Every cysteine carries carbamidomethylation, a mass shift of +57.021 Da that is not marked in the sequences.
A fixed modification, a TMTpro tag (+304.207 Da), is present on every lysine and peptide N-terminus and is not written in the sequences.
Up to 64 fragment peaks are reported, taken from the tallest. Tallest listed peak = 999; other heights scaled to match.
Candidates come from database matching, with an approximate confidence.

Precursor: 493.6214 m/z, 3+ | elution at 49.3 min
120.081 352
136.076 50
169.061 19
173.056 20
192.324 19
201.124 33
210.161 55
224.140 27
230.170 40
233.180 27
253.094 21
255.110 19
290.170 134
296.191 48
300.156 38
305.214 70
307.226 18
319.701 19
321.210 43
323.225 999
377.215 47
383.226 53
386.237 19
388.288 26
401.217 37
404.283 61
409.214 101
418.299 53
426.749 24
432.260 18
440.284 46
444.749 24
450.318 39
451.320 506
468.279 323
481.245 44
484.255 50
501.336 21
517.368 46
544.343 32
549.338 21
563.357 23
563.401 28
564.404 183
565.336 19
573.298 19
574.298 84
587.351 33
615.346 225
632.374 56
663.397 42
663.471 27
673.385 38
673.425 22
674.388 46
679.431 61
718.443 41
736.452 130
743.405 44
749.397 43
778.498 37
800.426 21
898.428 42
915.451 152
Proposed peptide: YFQGDLK
Match confidence: confident, 99%
Mods: only the fixed ones | Elemental formula: C57[13C]14H109N11[15N]4O18 | Monoisotopic mass: 1477.8426 Da | Precursor mass error: -0.2 ppm | Backbone bonds with an ion: 6 of 6 | Precursor neutral mass: 1477.842 Da | Order not fixed by the main ion series: none
Fragment matches: 451.32 (y1) | 564.40 (y2) | 679.43 (y3) | 736.45 (y4) | 468.28 (b1) | 615.35 (b2) | 743.41 (b3) | 800.43 (b4) | 915.45 (b5) | 718.44 (y4-H2O) | 898.43 (b5-NH3) | 440.28 (a1) | 587.35 (a2) | 173.06 (int. GD) | 120.08 (imm. F) | 136.08 (imm. Y) | 305.21 (cleaved tag)

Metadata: The sample comes from Mus musculus. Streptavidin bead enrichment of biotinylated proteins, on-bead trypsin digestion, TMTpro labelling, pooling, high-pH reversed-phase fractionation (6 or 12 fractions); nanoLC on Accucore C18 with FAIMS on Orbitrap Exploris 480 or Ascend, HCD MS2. Sample conditions: extract: streptavidin-enriched biotinylated proteins; fraction: fraction 7. For digestion, trypsin was used. Fragmentation | HCD.